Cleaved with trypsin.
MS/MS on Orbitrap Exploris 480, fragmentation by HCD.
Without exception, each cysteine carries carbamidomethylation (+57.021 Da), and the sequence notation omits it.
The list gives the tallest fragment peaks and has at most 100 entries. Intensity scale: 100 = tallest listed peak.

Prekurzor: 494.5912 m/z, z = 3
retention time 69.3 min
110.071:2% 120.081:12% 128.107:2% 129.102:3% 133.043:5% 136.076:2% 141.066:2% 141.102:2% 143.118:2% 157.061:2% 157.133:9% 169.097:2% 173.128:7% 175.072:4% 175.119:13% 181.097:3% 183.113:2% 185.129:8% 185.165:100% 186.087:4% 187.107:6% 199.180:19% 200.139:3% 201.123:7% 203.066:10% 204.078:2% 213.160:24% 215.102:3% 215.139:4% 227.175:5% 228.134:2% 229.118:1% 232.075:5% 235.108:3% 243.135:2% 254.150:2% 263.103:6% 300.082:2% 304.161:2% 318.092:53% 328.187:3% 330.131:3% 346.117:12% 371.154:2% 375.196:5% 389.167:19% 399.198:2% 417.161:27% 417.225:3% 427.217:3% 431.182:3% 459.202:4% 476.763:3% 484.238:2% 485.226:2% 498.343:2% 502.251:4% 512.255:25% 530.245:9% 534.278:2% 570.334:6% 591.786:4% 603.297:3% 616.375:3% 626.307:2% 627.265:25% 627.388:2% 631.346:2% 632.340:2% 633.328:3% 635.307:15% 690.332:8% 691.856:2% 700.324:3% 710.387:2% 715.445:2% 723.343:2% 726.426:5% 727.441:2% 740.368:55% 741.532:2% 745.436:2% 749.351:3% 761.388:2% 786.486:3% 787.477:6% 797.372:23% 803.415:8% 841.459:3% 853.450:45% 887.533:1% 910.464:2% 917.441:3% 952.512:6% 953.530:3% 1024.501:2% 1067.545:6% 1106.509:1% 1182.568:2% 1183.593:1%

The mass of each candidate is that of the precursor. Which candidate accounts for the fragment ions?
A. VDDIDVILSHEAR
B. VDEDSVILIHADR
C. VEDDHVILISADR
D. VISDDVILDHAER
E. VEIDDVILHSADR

D, peptide VISDDVILDHAER. Matched b and y ions stand at 6 for A, 4 for B, 5 for C, 16 for D and 4 for E.

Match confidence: 99%
Identified fragments: y1 +R = 175.119; y2 +E = 304.161; y3 +A = 375.196; y4 +H = 512.255; y6 +LD = 740.368; y7 +I = 853.450; y8 +V = 952.512; y8^2+ = 476.763; y9 +D = 1067.545; y9^2+ = 534.278; y10 +D = 1182.568; y10^2+ = 591.786; y11^2+ +S = 635.307; y12^2+ +I = 691.856; b2 +VI = 213.160; b5 +SDD = 530.245; y6-NH3 = 723.343; y11-H2O^2+ = 626.307; a2 = 185.165; a5 = 502.251; IS-CO internal = 173.128; SD-CO internal = 175.072; IS-H2O internal = 183.113; DV-CO internal = 187.107; IL-CO internal = 199.180; IS internal = 201.123; SD internal = 203.066; DV internal = 215.102; IL internal = 227.175; LD internal = 229.118; SDD-H2O internal = 300.082; SDD internal = 318.092; DVI internal = 328.187; DDV internal = 330.131; SDDV internal = 417.161; imm. H = 110.071